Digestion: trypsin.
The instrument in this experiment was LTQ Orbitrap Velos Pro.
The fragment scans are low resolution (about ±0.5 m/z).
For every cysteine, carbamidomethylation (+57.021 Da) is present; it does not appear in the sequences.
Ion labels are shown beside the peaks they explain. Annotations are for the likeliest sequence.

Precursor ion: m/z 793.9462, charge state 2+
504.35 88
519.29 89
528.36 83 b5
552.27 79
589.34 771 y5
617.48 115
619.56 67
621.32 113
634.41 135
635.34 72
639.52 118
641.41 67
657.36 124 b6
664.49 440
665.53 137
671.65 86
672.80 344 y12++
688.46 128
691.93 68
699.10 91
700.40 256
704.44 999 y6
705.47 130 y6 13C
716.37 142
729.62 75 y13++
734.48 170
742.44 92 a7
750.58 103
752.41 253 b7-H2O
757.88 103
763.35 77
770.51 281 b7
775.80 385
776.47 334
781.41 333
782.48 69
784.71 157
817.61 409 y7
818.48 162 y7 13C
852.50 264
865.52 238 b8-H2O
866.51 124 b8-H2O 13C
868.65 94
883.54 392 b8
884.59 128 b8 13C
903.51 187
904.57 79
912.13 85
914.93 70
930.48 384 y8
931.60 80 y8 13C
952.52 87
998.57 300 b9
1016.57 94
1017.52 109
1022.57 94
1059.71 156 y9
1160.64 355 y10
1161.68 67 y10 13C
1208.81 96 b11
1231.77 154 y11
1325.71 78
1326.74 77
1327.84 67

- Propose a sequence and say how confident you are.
  EILATEILDPLGFR
Assignment confidence: 0.99